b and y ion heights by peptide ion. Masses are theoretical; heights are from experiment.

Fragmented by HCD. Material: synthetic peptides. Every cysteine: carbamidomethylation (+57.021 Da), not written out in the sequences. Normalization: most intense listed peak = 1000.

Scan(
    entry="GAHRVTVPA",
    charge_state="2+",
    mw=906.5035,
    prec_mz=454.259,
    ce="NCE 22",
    productMz=np.array([187.108, 266.125, 286.176, 311.675, 361.209, 390.230, 409.735, 425.748, 521.294, 622.342, 642.393, 721.410, 779.452]),
    y=np.array([1000, 10, 60, 30, 160, 90, 100, 10, 20, 80, 30, 1000, 10]),
    assignment=["y2+", "b3+", "y3+", "b6++", "b7++", "y7++", "b8++", "y8++", "b5+", "b6+", "y6+", "b7+", "y7+"]
)

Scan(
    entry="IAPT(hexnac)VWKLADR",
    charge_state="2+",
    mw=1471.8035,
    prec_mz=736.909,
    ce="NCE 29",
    productMz=np.array([175.119, 185.128, 361.183, 444.259, 474.267, 602.362, 644.848, 680.367, 788.441, 887.510, 1288.690]),
    y=np.array([510, 620, 120, 80, 390, 370, 1000, 120, 990, 370, 290]),
    assignment=["y1+", "b2+", "y3+", "y7++", "y4+", "y5+", "y9++", "y10++", "y6+", "y7+", "y9+"]
)

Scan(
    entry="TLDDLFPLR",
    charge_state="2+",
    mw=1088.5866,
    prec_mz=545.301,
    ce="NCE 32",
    productMz=np.array([175.119, 215.139, 288.203, 330.166, 385.256, 445.193, 532.324, 558.277, 645.408, 760.435, 875.462, 988.546]),
    y=np.array([80, 340, 10, 80, 350, 90, 370, 10, 320, 250, 1000, 30]),
    assignment=["y1+", "b2+", "y2+", "b3+", "y3+", "b4+", "y4+", "b5+", "y5+", "y6+", "y7+", "y8+"]
)

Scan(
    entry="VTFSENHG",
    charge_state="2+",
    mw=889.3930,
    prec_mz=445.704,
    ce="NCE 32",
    productMz=np.array([201.123, 213.098, 327.141, 345.646, 396.170, 456.184, 543.216, 690.284, 791.332]),
    y=np.array([480, 650, 390, 60, 20, 220, 1000, 1000, 560]),
    assignment=["b2+", "y2+", "y3+", "y6++", "y7++", "y4+", "y5+", "y6+", "y7+"]
)

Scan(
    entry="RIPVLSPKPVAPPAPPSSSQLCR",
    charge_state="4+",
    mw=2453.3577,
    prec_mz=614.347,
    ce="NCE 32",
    productMz=np.array([175.119, 270.192, 419.268, 448.234, 466.314, 467.724, 494.819, 516.251, 544.353, 576.292, 579.398, 579.872, 628.398, 648.822, 663.324, 666.430, 676.924, 712.443, 750.356, 837.388, 891.577, 934.441, 1031.494, 1158.736, 1255.788]),
    y=np.array([20, 40, 10, 20, 30, 160, 10, 1000, 20, 10, 110, 290, 30, 10, 30, 110, 40, 490, 40, 80, 20, 310, 80, 50, 10]),
    assignment=["y1+", "b2+", "b12+++", "y3+", "b4+", "y8++", "b9++", "y9++", "b10++", "y4+", "b5+", "b11++", "b12++", "y12++", "y5+", "b6+", "b13++", "b14++", "y6+", "y7+", "b8+", "y8+", "y9+", "b11+", "b12+"]
)

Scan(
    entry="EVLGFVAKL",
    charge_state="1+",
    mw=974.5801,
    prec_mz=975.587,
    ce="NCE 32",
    productMz=np.array([229.118, 260.197, 331.234, 342.202, 399.224, 430.302, 546.292, 577.371, 634.392, 645.361, 716.398, 747.476, 844.493, 846.545]),
    y=np.array([420, 470, 510, 140, 560, 400, 1000, 160, 410, 380, 210, 300, 80, 50]),
    assignment=["b2+", "y2+", "y3+", "b3+", "b4+", "y4+", "b5+", "y5+", "y6+", "b6+", "b7+", "y7+", "b8+", "y8+"]
)

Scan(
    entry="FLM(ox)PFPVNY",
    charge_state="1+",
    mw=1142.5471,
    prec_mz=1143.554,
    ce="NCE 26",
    productMz=np.array([261.160, 296.124, 408.195, 492.245, 505.248, 639.314, 652.316, 736.366, 749.369, 848.438, 883.402, 962.480]),
    y=np.array([20, 80, 290, 650, 50, 40, 330, 1000, 30, 180, 120, 70]),
    assignment=["b2+", "y2+", "b3+", "y4+", "b4+", "y5+", "b5+", "y6+", "b6+", "b7+", "y7+", "b8+"]
)

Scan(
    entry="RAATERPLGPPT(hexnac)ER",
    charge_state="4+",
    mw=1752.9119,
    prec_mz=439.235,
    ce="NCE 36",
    productMz=np.array([175.119, 299.183, 343.191, 391.717, 400.230, 448.259, 476.770, 484.260, 525.296, 529.273]),
    y=np.array([750, 40, 400, 20, 110, 40, 1000, 40, 100, 240]),
    assignment=["y1+", "b3+", "b6++", "b7++", "b4+", "b8++", "b9++", "b12+++", "b10++", "b5+"]
)

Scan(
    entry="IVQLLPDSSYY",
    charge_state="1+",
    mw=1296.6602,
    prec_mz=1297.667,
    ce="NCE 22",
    productMz=np.array([341.218, 454.302, 567.386, 664.439, 731.288, 779.466, 844.372, 866.498, 953.530, 957.456, 1116.594]),
    y=np.array([30, 150, 270, 10, 1000, 20, 200, 40, 80, 110, 100]),
    assignment=["b3+", "b4+", "b5+", "b6+", "y6+", "b7+", "y7+", "b8+", "b9+", "y8+", "b10+"]
)

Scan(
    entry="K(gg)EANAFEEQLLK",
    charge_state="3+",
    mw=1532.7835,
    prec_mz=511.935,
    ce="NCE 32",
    productMz=np.array([147.113, 187.144, 260.197, 279.138, 314.656, 372.188, 373.281, 443.225, 452.712, 453.750, 501.340, 557.268, 628.305, 630.382, 759.425, 775.373, 904.416, 906.493, 977.530, 1161.517]),
    y=np.array([200, 20, 230, 20, 20, 110, 140, 130, 10, 50, 110, 290, 1000, 440, 990, 140, 50, 210, 30, 20]),
    assignment=["y1+", "y3++", "y2+", "b4++", "b5++", "b2+", "y3+", "b3+", "b7++", "y7++", "y4+", "b4+", "b5+", "y5+", "y6+", "b6+", "b7+", "y7+", "y8+", "b9+"]
)